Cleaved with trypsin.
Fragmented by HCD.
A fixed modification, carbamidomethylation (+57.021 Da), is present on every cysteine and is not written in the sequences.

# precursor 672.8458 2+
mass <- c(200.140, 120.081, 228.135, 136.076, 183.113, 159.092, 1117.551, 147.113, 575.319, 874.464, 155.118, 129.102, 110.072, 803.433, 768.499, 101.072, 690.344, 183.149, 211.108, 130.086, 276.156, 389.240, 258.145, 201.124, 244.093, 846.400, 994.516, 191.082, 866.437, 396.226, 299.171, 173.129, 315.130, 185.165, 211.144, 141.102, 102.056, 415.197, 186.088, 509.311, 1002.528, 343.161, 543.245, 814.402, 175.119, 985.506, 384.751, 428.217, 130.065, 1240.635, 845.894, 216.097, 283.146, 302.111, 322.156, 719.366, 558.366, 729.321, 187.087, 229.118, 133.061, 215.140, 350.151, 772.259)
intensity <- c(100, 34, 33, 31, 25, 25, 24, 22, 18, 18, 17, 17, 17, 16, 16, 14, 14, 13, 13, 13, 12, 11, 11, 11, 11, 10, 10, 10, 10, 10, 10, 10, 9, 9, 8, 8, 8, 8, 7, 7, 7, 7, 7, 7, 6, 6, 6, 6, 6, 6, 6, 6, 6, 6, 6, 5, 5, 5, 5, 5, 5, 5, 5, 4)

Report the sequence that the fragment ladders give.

Converting the precursor at m/z 672.8458 (2+) to neutral mass gives 1343.677 Da.

Start at 19.018 (water plus a proton) and follow the y series from the C-terminus:
y1 147.113: +128.095 = K
y2 276.156: +129.043 = E
y3 389.240: +113.084 = L/I
y4 575.319: +186.079 = W
y5 690.344: +115.025 = D
y6 803.433: +113.089 = L/I
y7 874.464: +71.031 = A
y8 1002.528: +128.064 = Q
y9 1117.551: +115.023 = D
From the final y ion to the whole peptide (MH+): 227.13 = a gap, perhaps A + R, or L/I + N, or Q + V

Here is the b series, read from the N-terminus and starting from a proton (1.007):
b2 228.135: +227.128 = a gap, perhaps A + R, or L/I + N, or Q + V
b3 343.161: +115.026 = D

Result: {227.128}DQALDWLEK, incomplete where a mass is shown. Read L as L or I.

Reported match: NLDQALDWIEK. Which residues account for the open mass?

227.128: NL, 227.127 by calculation
The peptide's calculated mass is 1343.672 Da.

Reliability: 99%
Labelled peaks:
m/z 147.113: y1
m/z 276.156: y2
m/z 389.240: y3
m/z 575.319: y4
m/z 690.344: y5
m/z 803.433: y6
m/z 874.464: y7
m/z 1002.528: y8
m/z 1117.551: y9
m/z 228.135: b2
m/z 343.161: b3
m/z 129.102: y1-H2O
m/z 130.086: y1-NH3
m/z 258.145: y2-H2O
m/z 985.506: y8-NH3
m/z 211.108: b2-NH3
m/z 200.140: a2
m/z 201.124: int. LD-CO
m/z 216.097: int. DQ-CO
m/z 229.118: int. LD
m/z 244.093: int. DQ
m/z 302.111: int. DW
m/z 315.130: int. DQA
m/z 415.197: int. LDW
m/z 428.217: int. LDQA
m/z 101.072: imm Q
m/z 102.056: imm E
m/z 159.092: imm W